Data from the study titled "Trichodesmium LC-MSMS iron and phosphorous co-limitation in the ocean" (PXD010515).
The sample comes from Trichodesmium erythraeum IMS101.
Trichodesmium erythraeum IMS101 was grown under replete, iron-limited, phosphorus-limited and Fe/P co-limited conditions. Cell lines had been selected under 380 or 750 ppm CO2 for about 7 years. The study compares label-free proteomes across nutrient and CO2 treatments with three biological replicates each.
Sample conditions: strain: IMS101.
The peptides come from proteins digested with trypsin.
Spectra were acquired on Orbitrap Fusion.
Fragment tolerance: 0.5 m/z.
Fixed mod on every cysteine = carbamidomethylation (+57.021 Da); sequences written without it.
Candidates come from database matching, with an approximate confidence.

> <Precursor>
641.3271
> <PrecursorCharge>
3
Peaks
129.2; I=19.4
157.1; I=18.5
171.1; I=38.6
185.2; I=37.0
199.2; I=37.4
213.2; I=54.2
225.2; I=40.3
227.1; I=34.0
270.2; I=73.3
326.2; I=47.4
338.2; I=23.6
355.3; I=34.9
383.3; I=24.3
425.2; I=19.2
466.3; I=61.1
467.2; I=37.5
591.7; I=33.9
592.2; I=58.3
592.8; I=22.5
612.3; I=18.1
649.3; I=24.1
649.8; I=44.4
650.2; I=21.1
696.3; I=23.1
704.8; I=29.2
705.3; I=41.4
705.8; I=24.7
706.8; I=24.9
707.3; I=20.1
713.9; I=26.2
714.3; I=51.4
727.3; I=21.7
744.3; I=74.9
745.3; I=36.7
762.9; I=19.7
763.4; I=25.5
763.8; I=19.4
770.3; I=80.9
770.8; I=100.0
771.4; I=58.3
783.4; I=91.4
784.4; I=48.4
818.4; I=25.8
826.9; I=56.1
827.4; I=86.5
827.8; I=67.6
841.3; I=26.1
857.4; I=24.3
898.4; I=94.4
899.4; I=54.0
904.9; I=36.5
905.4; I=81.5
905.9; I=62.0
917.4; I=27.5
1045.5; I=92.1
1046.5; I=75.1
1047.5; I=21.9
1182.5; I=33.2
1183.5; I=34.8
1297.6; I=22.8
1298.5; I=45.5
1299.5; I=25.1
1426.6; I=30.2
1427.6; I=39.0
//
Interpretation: IGVLIEDHFDSTEYRK (99%)
Mods: none
Formula: C86H132N22O28
Calculated mass: 1920.9581 Da
Mass error: +0.7 ppm
From protein: ThiJ/PfpI (Tery_5019, Q10UZ3)
Location: 9-24
Observed mass: 1920.959 Da
Peaks accounted for: y3 466.3, y5 696.3, y6 783.4, y7 898.4, y8 1045.5, y9 1182.5, y9++ 592.2, y10 1297.6, y10++ 649.8, y11 1426.6, y11++ 714.3, y12++ 770.8, y13++ 827.4, y15++ 905.4, b2 171.1, b3 270.2, b4 383.3, y11-H2O++ 704.8, y13-NH3++ or y13-H2O++ 818.4, y6 13C 784.4, y7 13C 899.4, y8 13C 1046.5